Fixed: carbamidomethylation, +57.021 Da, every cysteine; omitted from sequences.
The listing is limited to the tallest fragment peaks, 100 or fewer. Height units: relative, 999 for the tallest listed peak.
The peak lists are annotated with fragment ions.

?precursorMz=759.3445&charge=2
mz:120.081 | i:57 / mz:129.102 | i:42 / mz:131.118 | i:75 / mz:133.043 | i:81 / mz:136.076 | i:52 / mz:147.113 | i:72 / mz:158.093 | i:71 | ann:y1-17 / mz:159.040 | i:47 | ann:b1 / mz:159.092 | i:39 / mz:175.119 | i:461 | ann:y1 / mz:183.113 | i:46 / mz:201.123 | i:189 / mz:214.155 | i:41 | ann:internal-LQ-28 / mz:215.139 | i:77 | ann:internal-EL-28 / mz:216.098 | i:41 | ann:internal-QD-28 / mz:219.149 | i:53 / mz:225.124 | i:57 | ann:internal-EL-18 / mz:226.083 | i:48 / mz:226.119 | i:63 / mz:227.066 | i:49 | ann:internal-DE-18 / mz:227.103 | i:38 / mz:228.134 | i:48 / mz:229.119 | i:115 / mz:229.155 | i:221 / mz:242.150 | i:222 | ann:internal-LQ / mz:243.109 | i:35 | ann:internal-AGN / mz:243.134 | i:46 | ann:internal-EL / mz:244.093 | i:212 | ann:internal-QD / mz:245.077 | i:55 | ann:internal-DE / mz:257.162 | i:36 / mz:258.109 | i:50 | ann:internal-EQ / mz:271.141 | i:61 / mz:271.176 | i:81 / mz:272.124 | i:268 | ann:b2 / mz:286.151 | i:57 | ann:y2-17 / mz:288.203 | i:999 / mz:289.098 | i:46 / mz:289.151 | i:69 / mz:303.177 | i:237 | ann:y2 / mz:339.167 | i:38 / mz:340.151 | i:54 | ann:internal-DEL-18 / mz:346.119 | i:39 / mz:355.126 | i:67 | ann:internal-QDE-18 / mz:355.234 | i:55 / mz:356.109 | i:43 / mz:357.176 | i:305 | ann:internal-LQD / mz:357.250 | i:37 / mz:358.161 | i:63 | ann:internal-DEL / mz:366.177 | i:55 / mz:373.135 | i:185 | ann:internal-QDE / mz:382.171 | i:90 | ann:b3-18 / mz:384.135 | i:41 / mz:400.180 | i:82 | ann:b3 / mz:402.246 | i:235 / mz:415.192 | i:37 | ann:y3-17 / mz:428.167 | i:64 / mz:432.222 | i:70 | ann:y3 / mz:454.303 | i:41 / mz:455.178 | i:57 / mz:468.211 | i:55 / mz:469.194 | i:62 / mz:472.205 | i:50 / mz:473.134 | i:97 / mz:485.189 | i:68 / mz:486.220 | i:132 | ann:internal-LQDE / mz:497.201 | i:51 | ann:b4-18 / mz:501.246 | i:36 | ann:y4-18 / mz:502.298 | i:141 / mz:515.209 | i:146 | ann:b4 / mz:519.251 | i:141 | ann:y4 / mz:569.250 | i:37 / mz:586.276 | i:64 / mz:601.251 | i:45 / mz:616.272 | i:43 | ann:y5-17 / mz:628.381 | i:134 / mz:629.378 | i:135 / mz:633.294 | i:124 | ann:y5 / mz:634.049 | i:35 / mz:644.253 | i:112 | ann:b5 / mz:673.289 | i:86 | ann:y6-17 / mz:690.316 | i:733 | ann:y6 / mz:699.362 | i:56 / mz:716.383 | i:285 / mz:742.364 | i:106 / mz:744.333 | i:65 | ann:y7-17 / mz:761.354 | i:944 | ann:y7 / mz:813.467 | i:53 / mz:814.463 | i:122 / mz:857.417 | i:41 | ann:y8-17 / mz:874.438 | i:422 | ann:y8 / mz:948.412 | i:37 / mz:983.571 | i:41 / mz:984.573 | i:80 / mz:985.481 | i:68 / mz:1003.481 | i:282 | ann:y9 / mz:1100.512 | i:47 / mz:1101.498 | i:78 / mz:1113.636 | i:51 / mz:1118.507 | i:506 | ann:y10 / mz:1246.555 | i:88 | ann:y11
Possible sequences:
1. (carb)-DLQDELAGNSEQR, 99%
Mods: carbamylation on the N-terminus
Precursor error: -0.6 ppm
Matched intensity: 57%
Bond coverage: 12 of 12
Protein: Structural maintenance of chromosomes protein 3 (SMC3, Q9UQE7)
Organism: Homo sapiens

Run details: Taxonomy: Homo sapiens. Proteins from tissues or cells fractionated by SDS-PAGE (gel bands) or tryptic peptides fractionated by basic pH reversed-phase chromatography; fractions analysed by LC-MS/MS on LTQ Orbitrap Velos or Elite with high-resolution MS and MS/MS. Sample conditions: clinical group: histologically normal; time: adult; material: monocytes; extract: basic reversed-phase peptide fractionation; method: basic reversed-phase fractionation, LTQ Orbitrap Elite; fraction: 08. Protein digestion was performed with trypsin. Peptides were fragmented with HCD.